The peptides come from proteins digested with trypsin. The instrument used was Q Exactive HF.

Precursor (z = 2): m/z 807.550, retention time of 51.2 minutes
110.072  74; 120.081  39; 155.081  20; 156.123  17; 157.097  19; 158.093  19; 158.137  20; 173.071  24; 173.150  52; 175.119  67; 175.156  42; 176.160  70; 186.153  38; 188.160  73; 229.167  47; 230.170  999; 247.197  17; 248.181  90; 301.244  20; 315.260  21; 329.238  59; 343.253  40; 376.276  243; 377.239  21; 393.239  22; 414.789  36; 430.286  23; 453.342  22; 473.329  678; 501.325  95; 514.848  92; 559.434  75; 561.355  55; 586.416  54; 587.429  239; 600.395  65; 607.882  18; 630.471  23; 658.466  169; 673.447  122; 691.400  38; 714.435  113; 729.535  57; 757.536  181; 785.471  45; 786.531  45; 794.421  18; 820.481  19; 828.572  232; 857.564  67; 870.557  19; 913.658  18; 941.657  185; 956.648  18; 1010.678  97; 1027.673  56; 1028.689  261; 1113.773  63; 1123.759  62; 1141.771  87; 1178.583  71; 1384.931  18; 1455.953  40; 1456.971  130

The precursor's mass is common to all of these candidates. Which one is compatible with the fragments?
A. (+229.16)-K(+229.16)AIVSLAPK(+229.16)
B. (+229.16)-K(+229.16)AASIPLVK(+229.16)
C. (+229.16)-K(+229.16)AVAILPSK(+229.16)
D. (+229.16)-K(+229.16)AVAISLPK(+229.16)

(+229.16)-K(+229.16)AVAISLPK(+229.16), listed as D. Matched fragment ions of the b and y series: 7 for A, 5 for B, 12 for C and 16 for D.

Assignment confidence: very strong, 99%
Assignments: y1+ 376.276, y2+ 473.329, y3+ 586.416, y4+ 673.447, y5+ 786.531, y6+ 857.564, y8+ 1027.673, b1+ 587.429, b2+ 658.466, b3+ 757.536, b4+ 828.572, b4++ 414.789, b5+ 941.657, b6+ 1028.689, b6++ 514.848, b7+ 1141.771, b6-H2O+ 1010.678, b7-H2O+ 1123.759, a1+ 559.434, a2+ 630.471, a3+ 729.535, a5+ 913.658, a7+ 1113.773, tag ion 230.170